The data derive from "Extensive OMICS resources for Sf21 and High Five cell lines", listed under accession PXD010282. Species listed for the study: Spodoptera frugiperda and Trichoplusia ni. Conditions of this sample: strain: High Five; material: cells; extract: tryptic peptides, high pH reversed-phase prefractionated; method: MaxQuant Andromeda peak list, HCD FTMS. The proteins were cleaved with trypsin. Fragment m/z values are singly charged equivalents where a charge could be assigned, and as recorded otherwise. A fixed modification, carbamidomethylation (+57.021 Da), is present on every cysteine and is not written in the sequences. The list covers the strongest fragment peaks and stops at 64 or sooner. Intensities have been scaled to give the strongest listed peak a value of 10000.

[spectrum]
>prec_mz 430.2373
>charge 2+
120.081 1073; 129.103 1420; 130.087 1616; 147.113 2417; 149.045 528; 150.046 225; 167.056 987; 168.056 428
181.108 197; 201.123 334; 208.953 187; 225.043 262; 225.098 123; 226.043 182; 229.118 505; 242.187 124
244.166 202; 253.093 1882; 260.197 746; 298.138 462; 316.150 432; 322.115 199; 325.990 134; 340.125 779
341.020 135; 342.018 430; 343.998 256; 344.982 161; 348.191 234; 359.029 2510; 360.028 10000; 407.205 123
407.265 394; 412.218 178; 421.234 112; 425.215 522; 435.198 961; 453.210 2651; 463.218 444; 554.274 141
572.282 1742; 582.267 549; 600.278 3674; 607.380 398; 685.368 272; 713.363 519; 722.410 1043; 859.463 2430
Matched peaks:
immonium F 120.081
y(1)-H2O 129.103
y(1)-NH3 130.087
y(1) 147.113
internal-SL 201.123
a(2) 225.098
y(2)-H2O 242.187
b(2) 253.093
y(2) 260.197
internal-DSL-H2O 298.138
internal-DSL 316.150
b(3)-H2O 322.115
b(3) 340.125
internal-SLF 348.191
y(3) 407.265
precursor-H2O(2+) 421.234
a(4) 425.215
b(4)-H2O 435.198
b(4) 453.210
internal-DSLF 463.218
a(5) 572.282
b(5)-H2O 582.267
b(5) 600.278
y(5) 607.380
a(6) 685.368
b(6) 713.363
y(6) 722.410
precursor 859.463
Peptide call: HDSLFIK
ID confidence: 99%
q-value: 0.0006 | Observed mass: 858.460 Da | Order taken from the database: none